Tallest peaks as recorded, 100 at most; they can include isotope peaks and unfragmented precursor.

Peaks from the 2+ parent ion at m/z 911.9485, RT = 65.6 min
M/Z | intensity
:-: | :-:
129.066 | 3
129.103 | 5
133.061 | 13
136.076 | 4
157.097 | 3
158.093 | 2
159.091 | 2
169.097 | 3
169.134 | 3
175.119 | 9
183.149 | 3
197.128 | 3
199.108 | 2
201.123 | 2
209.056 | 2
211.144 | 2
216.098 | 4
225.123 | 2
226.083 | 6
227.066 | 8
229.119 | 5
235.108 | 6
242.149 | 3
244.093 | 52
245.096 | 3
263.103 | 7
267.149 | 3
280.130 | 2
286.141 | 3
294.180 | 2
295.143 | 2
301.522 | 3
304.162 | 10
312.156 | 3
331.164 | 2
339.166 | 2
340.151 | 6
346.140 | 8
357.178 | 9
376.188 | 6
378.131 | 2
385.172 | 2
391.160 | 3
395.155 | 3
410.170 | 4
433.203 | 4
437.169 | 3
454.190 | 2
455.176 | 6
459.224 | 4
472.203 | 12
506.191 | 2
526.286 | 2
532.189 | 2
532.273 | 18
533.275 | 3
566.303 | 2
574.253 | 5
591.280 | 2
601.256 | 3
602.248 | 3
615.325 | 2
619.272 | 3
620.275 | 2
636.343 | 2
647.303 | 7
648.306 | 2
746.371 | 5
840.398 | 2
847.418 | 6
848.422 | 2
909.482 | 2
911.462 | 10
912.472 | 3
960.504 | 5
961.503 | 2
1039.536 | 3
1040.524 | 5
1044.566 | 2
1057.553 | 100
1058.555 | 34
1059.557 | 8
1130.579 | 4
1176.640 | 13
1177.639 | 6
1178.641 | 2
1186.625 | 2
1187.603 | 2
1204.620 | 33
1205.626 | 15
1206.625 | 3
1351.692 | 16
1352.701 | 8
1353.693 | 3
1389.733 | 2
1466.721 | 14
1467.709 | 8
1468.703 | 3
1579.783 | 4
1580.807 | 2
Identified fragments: 175.119 is y1 +R, 304.162 is y2 +E, 433.203 is y3 +E, 532.273 is y4 +V, 647.303 is y5 +D, 746.371 is y6 +V, 847.418 is y7 +T, 960.504 is y8 +L, 1057.553 is y9 +P, 1204.620 is y10 +F, 1351.692 is y11 +F, 1466.721 is y12 +D, 244.093 is b2 +EN, 357.178 is b3 +L, 472.203 is b4 +D, 619.272 is b5 +F, 158.093 is y1-NH3, 1039.536 is y9-H2O, 1040.524 is y9-NH3, 1186.625 is y10-H2O, 1187.603 is y10-NH3, 226.083 is b2-H2O, 227.066 is b2-NH3, 339.166 is b3-H2O, 340.151 is b3-NH3, 454.190 is b4-H2O, 455.176 is b4-NH3, 601.256 is b5-H2O, 602.248 is b5-NH3, 216.098 is a2, 591.280 is a5, 183.149 is internal-PL-CO, 201.123 is internal-TV, 211.144 is internal-PL, 229.119 is internal-LD, 235.108 is internal-DF-CO, 263.103 is internal-DF, 267.149 is internal-FF-CO, 295.143 is internal-FF, 376.188 is internal-LDF, 410.170 is internal-DFF, 526.286 is internal-PLTVD, 245.096 is b2 isotope, 533.275 is y4 isotope, 620.275 is b5 isotope, 648.306 is y5 isotope, 848.422 is y7 isotope, 961.503 is y8 isotope, 1058.555 is y9 isotope, 1059.557 is y9 2nd isotope, 1205.626 is y10 isotope, 1206.625 is y10 2nd isotope, 1352.701 is y11 isotope, 1353.693 is y11 2nd isotope
Ranked matches:
1. ENLDFFPLTVDVEER | 50%
2. DQLDFFPLTVDVEER | 50%
More than one sequence is compatible with the scan.
Precursor neutral mass: 1821.882 Da

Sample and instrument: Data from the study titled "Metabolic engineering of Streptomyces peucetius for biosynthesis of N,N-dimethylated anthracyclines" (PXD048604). The sample was taken from Streptomyces peucetius subsp. caesius. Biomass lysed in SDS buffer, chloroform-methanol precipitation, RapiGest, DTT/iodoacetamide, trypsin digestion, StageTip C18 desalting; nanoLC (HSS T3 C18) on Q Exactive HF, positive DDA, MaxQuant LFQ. The peptides come from proteins digested with trypsin. Note that the data were acquired on Q Exactive HF with HCD fragmentation.